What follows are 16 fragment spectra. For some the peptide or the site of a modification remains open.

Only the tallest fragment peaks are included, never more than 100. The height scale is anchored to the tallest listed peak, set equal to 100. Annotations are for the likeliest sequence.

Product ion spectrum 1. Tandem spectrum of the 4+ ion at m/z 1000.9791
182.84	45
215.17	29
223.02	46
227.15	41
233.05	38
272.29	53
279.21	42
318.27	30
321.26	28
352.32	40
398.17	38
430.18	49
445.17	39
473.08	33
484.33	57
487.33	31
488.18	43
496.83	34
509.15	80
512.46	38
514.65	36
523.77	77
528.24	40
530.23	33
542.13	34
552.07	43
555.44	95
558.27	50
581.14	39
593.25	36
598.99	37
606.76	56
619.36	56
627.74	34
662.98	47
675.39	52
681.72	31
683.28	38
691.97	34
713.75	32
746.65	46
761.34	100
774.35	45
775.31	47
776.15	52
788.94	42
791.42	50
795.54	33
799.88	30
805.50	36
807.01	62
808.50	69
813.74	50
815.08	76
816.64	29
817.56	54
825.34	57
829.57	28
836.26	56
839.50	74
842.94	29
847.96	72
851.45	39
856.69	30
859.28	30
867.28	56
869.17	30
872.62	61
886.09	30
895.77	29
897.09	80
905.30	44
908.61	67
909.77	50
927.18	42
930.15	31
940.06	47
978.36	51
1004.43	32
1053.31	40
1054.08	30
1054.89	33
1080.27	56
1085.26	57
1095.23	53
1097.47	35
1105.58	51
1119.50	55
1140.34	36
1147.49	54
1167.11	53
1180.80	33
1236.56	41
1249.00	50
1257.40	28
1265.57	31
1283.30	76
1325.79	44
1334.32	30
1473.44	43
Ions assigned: no ion series assigned
Interpretation: unidentified

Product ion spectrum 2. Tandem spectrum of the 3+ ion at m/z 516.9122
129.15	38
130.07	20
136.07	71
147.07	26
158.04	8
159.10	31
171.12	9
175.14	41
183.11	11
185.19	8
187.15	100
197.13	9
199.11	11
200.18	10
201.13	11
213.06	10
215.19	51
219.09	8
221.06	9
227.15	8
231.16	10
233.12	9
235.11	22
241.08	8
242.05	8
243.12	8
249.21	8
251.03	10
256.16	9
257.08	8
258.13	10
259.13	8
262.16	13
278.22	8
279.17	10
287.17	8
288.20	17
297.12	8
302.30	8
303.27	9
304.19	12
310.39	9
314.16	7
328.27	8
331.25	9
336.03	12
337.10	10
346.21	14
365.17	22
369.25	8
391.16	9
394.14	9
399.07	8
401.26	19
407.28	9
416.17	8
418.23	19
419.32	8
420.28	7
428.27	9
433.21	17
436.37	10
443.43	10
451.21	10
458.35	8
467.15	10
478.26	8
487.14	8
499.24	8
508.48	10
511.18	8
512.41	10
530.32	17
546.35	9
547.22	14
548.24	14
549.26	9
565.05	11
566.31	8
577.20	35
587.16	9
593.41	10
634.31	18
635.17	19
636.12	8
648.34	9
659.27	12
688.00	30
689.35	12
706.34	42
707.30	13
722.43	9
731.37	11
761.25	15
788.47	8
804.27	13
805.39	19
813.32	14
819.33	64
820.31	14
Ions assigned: no ion series assigned
Interpretation: unassigned

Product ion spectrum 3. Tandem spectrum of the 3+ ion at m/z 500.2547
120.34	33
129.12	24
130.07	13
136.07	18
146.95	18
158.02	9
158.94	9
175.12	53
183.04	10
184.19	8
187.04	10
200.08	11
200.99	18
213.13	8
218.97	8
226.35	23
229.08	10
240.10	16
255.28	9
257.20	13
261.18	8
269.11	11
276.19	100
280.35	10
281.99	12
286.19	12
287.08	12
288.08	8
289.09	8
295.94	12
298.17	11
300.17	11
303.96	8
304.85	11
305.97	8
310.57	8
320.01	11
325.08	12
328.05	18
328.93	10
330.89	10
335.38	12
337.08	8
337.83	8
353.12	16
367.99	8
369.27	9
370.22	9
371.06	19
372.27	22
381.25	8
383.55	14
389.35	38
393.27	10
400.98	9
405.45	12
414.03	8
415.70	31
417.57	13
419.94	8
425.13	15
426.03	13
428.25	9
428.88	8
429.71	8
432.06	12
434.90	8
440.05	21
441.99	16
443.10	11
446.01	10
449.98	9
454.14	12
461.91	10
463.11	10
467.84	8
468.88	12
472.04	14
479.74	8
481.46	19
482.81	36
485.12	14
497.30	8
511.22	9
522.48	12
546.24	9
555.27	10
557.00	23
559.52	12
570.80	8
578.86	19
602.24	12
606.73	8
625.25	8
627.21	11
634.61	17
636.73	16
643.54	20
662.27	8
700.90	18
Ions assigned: no ion series assigned
Interpretation: unassigned

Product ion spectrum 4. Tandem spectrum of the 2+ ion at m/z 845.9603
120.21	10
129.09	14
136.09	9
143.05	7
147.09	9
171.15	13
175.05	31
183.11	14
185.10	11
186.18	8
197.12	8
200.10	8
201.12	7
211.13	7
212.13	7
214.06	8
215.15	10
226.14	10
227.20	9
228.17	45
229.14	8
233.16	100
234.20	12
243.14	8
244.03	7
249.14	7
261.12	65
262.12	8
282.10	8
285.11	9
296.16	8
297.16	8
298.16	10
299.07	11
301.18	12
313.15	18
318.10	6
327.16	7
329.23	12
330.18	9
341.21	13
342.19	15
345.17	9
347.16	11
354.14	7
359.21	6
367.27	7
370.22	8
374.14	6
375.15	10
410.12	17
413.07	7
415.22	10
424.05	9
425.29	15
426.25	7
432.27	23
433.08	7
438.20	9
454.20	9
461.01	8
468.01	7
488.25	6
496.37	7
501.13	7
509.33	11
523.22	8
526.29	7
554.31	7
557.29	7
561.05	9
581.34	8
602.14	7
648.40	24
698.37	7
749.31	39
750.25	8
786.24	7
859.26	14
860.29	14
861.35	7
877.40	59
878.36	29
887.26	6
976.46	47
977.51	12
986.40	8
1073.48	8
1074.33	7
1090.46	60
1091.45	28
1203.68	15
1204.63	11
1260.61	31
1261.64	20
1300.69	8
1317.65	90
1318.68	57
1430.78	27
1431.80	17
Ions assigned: no ion series assigned
Interpretation: not identified

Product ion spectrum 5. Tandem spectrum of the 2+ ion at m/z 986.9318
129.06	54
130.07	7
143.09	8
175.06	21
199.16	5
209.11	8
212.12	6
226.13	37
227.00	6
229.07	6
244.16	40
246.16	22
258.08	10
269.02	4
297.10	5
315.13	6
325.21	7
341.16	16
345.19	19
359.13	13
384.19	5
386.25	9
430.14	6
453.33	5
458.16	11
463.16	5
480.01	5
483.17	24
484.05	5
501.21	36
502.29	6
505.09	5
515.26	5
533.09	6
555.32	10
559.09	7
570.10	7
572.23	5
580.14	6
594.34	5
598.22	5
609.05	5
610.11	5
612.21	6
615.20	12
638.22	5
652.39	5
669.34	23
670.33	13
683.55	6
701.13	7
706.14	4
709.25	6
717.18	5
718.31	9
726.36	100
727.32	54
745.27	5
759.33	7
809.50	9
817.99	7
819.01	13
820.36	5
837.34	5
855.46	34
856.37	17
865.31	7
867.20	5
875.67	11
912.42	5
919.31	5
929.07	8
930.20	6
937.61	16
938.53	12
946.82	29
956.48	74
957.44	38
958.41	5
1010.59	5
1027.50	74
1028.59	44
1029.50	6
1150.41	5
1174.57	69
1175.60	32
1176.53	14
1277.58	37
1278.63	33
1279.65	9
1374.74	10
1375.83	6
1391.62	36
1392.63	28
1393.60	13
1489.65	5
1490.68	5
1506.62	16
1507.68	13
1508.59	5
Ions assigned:
| m/z | ion |
|---|---|
| 175.06 | y1 |
| 246.16 | y2 |
| 345.19 | y3 |
| 458.16 | y4 |
| 572.23 | y5 |
| 669.34 | y6 |
| 726.36 | y7 |
| 855.46 | y8 |
| 143.09 | b2 |
| 258.08 | b3 |
| 386.25 | b4 |
| 501.21 | b5 |
| 615.20 | b6 |
| 718.31 | b7 |
| 865.31 | b8 |
| 229.07 | y2-NH3 |
| 555.32 | y5-NH3 |
| 483.17 | b5-H2O |
| 598.22 | b6-NH3 |
| 701.13 | b7-NH3 |
| 919.31 | b9-NH3 |
| 937.61 | p-H3PO4²⁺ |
| 484.05 | b5-H2O iso1 |
| 502.29 | b5 iso1 |
| 727.32 | y7 iso1 |
| 856.37 | y8 iso1 |
Interpretation: AADKDNCFAT(ph)EGPNLVAR isolated at M+1 (medium); AADKDNCFAT(ph)EGPN(deam)LVAR (very low)

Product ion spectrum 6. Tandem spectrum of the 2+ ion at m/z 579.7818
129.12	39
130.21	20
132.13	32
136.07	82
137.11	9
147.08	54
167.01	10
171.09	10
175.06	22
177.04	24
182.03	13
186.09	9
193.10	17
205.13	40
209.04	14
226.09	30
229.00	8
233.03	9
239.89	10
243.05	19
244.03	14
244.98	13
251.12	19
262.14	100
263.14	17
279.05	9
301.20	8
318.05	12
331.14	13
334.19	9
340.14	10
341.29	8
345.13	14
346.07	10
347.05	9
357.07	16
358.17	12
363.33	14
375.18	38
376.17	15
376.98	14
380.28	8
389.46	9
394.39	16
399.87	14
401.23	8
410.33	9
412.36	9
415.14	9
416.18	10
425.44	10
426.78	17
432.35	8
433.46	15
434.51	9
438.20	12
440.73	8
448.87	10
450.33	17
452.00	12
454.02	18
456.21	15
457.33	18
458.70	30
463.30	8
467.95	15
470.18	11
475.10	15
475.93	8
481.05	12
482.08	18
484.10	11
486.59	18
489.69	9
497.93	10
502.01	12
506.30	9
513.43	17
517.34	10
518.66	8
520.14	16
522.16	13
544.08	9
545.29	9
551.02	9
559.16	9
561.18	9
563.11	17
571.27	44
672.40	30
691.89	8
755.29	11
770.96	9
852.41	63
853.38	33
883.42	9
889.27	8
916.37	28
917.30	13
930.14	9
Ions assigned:
| m/z | ion |
|---|---|
| 175.06 | y1 |
| 262.14 | y2 |
| 375.18 | y3 |
| 883.42 | y7 |
| 672.40 | y6-H3PO4 |
Interpretation: M(ox)QLTLT(ph)LSR (low); M(ox)QLT(ph)LTLSR (very low); NQPM(ox)TPEAVR (very low)

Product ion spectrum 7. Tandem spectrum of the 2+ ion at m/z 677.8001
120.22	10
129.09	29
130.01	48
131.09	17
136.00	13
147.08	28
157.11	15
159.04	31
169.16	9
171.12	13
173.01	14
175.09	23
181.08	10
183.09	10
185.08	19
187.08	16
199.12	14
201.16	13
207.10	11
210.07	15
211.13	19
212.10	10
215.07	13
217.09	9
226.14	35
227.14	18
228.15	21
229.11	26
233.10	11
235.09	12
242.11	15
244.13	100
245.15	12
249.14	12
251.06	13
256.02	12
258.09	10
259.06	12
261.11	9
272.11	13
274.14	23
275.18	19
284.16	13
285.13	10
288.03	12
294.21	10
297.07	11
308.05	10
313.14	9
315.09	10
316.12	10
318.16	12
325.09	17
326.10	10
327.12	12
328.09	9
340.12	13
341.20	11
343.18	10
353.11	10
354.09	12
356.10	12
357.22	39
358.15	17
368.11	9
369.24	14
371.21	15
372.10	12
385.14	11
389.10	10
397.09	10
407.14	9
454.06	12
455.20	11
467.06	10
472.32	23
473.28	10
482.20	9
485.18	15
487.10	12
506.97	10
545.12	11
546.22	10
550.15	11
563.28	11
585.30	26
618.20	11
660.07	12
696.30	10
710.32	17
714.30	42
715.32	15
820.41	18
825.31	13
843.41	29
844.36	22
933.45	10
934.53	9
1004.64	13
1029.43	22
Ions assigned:
| m/z | ion |
|---|---|
| 147.08 | y1 |
| 244.13 | y2 |
| 357.22 | y3 |
| 472.32 | y4 |
| 585.30 | y5 |
| 714.30 | y6 |
| 843.41 | y7 |
| 1029.43 | y8 |
| 129.09 | y1-H2O |
| 130.01 | y1-NH3 |
| 226.14 | y2-H2O |
| 228.15 | b3-H3PO4 |
| 308.05 | b3-H2O |
| 715.32 | y6 iso1 |
Interpretation: ASS(ph)WEELDLPK (medium); AS(ph)SWEELDLPK (very low)

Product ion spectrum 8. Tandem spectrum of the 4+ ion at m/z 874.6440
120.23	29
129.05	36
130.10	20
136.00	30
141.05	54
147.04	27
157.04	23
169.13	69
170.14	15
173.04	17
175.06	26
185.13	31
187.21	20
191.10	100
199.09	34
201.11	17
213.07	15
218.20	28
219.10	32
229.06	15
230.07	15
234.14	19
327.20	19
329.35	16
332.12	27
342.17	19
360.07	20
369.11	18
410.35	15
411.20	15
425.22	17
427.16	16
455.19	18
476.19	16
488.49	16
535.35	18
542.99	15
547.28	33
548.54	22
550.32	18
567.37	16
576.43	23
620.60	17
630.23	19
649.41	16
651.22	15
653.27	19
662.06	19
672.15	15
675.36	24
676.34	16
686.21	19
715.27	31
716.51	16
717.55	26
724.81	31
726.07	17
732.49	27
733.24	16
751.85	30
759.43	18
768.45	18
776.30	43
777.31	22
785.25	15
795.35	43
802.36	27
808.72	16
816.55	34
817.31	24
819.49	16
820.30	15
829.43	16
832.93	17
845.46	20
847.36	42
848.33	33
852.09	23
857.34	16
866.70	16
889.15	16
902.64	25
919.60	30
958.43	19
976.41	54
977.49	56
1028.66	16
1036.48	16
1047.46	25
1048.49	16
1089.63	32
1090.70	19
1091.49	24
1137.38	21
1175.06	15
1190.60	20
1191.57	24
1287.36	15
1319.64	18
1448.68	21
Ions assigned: no ion series assigned
Interpretation: not identified

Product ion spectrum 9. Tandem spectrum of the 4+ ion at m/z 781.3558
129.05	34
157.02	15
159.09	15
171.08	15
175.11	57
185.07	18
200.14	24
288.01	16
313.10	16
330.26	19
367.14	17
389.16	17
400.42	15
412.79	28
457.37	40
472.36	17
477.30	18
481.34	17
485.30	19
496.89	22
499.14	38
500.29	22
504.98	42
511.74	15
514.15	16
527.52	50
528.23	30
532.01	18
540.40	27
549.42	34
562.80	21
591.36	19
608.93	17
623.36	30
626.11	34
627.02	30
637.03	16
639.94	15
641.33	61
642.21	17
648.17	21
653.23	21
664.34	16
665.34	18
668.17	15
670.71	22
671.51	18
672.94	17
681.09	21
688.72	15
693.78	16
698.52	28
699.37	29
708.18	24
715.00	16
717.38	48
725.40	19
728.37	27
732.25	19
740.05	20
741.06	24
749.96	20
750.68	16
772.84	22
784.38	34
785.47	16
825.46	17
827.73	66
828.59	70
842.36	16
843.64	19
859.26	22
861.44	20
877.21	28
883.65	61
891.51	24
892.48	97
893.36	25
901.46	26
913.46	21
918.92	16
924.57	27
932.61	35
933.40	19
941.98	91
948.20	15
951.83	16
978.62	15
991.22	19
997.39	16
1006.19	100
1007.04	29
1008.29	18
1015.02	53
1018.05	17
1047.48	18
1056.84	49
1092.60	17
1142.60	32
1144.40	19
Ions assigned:
| m/z | ion |
|---|---|
| 175.11 | y1 |
| 893.36 | y7 |
| 639.94 | y11²⁺ |
| 200.14 | b2 |
| 528.23 | b6 |
| 641.33 | b7 |
| 728.37 | b8 |
| 842.36 | b9 |
| 913.46 | b10 |
| 1142.60 | b13 |
| 504.98 | y9-H3PO4²⁺ |
| 784.38 | y15-H3PO4²⁺ |
| 892.48 | y17-H3PO4²⁺ |
| 1006.19 | y20-H3PO4²⁺ |
| 623.36 | b7-H2O |
| 457.37 | b10²⁺ or b5 |
| 642.21 | b7 iso1 |
Interpretation: KAEGAALSNATGAVESTSQAGDRGSVS(ph)SYDR (low); KAEGAALSNATGAVESTSQAGDRGS(ph)VSSYDR (very low); KAEGAALSNATGAVESTSQAGDRGSVSS(ph)YDR (very low); KAEGAALSNATGAVESTS(ph)QAGDRGSVSSYDR (very low)

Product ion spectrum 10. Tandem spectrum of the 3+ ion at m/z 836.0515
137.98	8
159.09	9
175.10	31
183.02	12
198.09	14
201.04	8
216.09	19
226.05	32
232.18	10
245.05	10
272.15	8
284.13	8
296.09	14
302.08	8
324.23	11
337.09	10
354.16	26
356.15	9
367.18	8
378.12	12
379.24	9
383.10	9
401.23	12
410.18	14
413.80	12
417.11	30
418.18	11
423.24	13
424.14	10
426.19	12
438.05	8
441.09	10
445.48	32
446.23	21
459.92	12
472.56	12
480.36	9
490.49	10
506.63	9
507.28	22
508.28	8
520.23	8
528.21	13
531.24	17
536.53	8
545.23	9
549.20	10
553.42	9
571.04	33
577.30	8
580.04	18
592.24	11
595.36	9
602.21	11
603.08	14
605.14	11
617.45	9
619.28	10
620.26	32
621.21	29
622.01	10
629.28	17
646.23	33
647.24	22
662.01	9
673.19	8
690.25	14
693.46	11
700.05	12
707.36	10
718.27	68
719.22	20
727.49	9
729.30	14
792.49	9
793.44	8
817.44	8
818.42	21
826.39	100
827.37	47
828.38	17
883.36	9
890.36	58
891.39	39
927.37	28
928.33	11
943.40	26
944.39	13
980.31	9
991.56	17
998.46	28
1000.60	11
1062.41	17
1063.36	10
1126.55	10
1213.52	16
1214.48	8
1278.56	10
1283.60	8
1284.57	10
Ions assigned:
| m/z | ion |
|---|---|
| 175.10 | y1 |
| 232.18 | y2 |
| 417.11 | y4 |
| 545.23 | y5 |
| 646.23 | y6 |
| 890.36 | y8 |
| 991.56 | y9 |
| 1062.41 | y10 |
| 378.12 | b3 |
| 943.40 | b9 |
| 528.21 | y5-NH3 |
| 620.26 | b7-H3PO4 |
| 619.28 | a6 |
| 690.25 | a7 |
| 629.28 | b6-H2O or y6-NH3 |
| 718.27 | b7 or y14²⁺ |
| 418.18 | y4 iso1 |
| 891.39 | y8 iso1 |
| 944.39 | b9 iso1 |
| 1063.36 | y10 iso1 |
Interpretation: LPS(ph)PTAAPQQSASQATPM(ox)TQGQGR (fairly high); LPSPT(ph)AAPQQSASQATPM(ox)TQGQGR (very low)
Modified residues: phosphorylation on S3 and oxidation on M18 | Theoretical neutral mass: 2505.1319 Da

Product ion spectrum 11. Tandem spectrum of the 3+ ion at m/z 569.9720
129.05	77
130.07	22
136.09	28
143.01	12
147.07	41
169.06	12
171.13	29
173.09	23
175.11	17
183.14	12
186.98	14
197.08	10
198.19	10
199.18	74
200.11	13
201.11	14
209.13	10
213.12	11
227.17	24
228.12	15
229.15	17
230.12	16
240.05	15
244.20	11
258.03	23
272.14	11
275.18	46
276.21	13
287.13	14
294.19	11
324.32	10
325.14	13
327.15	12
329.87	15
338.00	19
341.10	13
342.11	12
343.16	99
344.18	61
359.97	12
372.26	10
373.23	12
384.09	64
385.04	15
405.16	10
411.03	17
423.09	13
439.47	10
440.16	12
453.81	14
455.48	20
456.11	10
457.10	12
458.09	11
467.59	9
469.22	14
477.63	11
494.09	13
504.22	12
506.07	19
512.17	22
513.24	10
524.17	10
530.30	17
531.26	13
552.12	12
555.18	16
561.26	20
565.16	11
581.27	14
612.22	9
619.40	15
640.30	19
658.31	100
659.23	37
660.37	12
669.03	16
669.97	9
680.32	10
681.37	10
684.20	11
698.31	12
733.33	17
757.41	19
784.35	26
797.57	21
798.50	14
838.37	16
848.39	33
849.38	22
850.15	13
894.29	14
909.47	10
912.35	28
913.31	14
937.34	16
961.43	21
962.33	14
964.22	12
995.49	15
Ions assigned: no ion series assigned
Interpretation: no reliable match

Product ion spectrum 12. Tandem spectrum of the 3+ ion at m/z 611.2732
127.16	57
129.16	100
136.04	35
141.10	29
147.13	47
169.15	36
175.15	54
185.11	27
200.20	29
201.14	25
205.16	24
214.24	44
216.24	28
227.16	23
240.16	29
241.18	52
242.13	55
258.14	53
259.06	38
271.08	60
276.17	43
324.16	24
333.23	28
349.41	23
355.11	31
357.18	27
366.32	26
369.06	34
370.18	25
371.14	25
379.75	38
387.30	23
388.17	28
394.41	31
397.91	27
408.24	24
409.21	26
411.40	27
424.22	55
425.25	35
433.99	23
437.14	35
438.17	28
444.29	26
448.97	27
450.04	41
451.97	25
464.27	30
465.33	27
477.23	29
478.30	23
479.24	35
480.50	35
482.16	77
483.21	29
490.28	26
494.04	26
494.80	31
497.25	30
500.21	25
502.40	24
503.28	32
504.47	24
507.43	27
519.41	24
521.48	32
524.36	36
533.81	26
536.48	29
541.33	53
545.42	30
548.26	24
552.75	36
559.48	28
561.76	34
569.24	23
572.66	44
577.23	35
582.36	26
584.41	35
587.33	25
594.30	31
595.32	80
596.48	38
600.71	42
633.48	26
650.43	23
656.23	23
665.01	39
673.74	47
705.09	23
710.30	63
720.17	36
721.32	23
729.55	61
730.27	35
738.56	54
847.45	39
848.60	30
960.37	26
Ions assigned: no ion series assigned
Interpretation: unknown

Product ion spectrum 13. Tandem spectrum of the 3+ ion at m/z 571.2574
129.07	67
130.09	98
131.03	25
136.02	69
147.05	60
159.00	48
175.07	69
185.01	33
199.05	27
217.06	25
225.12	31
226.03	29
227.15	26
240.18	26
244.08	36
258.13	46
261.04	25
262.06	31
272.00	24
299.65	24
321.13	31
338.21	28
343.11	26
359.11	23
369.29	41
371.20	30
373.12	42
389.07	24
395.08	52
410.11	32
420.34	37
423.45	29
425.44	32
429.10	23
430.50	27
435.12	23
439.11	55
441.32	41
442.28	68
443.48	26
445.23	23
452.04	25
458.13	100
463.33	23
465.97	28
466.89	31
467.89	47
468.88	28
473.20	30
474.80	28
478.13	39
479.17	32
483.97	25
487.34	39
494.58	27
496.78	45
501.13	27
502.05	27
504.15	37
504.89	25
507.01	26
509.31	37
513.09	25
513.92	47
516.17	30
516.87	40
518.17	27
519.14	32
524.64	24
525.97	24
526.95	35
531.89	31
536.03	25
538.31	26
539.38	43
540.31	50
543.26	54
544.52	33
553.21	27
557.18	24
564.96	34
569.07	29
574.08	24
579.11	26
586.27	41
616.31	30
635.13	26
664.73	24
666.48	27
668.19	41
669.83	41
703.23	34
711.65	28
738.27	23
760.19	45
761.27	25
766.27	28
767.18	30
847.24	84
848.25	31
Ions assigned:
| m/z | ion |
|---|---|
| 147.05 | y1 |
| 439.11 | y3 |
| 540.31 | y4 |
| 703.23 | y5 |
| 760.19 | y6 |
| 847.24 | y7 |
| 538.31 | y9²⁺ |
| 359.11 | b3 |
| 766.27 | b6 |
| 669.83 | b12-H3PO4²⁺ |
| 175.07 | a2 |
| 136.02 | imm(Y) |
| 761.27 | y6 iso1 |
| 848.25 | y7 iso1 |
Interpretation: TTRT(ph)PEVSGYTYEK (medium); T(ph)TRTPEVSGYTYEK (very low); TT(ph)RTPEVSGYTYEK (very low)

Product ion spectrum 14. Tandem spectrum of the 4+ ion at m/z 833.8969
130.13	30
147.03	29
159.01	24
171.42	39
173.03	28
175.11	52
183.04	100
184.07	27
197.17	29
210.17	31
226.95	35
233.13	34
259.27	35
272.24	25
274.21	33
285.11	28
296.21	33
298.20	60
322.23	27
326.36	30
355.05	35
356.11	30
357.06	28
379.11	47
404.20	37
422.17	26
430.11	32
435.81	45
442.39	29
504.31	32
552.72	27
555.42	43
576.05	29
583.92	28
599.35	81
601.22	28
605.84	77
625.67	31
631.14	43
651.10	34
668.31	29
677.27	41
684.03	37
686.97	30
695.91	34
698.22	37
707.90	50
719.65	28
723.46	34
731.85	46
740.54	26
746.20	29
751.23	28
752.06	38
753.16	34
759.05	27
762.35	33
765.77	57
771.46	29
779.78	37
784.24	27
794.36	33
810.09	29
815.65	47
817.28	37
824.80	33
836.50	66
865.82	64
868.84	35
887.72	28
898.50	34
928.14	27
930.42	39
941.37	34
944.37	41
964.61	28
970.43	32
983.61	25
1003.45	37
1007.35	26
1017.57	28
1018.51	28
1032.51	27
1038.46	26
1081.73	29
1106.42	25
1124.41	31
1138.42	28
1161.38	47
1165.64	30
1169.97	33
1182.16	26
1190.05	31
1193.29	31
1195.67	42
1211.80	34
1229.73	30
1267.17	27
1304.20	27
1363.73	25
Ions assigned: no ion series assigned
Interpretation: no reliable match

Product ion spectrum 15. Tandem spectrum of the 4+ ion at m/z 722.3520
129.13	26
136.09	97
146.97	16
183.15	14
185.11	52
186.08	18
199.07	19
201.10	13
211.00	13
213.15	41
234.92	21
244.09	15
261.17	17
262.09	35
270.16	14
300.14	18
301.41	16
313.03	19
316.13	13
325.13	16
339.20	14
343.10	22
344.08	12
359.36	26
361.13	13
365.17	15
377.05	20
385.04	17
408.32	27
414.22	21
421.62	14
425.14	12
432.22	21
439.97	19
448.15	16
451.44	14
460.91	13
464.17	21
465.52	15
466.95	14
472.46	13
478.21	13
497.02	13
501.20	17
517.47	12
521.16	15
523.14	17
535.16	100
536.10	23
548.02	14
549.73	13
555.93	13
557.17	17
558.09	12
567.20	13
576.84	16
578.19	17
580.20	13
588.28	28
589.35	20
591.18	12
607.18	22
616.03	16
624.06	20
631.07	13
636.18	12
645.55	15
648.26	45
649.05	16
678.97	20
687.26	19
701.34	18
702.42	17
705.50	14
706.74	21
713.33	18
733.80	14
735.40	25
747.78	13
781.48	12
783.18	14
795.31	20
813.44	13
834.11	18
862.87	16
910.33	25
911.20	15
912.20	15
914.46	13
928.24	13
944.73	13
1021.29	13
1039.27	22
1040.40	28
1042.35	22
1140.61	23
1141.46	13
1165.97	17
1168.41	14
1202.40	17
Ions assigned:
| m/z | ion |
|---|---|
| 146.97 | y1 |
| 262.09 | y2 |
| 377.05 | y3 |
| 448.15 | y4 |
| 535.16 | y5 |
| 648.26 | y6 |
| 795.31 | y7 |
| 910.33 | y8 |
| 1202.40 | y10 |
| 213.15 | b2 |
| 300.14 | b3 |
| 1140.61 | b10 |
| 244.09 | y2-H2O |
| 735.40 | b7-H3PO4 |
| 185.11 | a2 |
| 136.09 | imm(Y) |
| 536.10 | y5 iso1 |
| 911.20 | y8 iso1 |
| 1141.46 | b10 iso1 |
Interpretation: VLSPLRS(ph)PPLIGSESAYEDFLSADDK (fairly high); VLS(ph)PLRSPPLIGSESAYEDFLSADDK (very low)
Modified residues: phosphorylation on S7 | Theoretical neutral mass: 2885.3736 Da

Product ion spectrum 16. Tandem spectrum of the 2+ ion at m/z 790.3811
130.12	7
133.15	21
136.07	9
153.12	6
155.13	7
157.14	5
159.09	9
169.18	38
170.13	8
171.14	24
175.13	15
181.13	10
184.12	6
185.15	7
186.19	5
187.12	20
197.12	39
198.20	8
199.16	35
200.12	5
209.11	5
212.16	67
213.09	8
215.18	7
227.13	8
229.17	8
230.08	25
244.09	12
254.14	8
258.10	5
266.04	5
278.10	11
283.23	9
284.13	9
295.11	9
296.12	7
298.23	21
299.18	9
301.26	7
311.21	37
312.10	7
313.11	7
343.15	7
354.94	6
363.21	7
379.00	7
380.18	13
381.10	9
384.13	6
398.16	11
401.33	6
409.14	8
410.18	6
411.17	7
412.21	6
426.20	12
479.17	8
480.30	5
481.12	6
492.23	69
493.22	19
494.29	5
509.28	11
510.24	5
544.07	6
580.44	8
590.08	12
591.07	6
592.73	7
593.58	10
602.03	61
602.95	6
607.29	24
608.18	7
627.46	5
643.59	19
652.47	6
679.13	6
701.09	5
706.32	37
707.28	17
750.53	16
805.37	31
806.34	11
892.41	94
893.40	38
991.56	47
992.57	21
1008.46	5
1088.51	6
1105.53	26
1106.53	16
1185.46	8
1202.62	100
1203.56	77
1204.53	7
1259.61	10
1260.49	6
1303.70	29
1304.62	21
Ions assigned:
| m/z | ion |
|---|---|
| 175.13 | y1 |
| 278.10 | y2 |
| 492.23 | y4 |
| 607.29 | y5 |
| 706.32 | y6 |
| 805.37 | y7 |
| 892.41 | y8 |
| 991.56 | y9 |
| 1105.53 | y10 |
| 1202.62 | y11 |
| 602.03 | y11²⁺ |
| 197.12 | b2 |
| 157.14 | y1-H2O |
| 169.18 | a2 |
| 493.22 | y4 iso1 |
| 608.18 | y5 iso1 |
| 707.28 | y6 iso1 |
| 806.34 | y7 iso1 |
| 893.40 | y8 iso1 |
| 992.57 | y9 iso1 |
| 1106.53 | y10 iso1 |
| 1203.56 | y11 iso1 |
Interpretation: VPT(ph)PNVSVVDLTCR (high)
Modified residues: phosphorylation on T3 | Theoretical neutral mass: 1578.7477 Da

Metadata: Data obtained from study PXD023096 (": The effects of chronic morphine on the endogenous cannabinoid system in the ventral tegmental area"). Species: Rattus norvegicus. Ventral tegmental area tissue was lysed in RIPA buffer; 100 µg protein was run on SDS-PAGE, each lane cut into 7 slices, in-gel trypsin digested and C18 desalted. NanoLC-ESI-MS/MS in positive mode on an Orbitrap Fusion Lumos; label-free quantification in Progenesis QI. What were the spectra measured on? Orbitrap Fusion Lumos. Expect fragment mass errors of up to 0.5 m/z.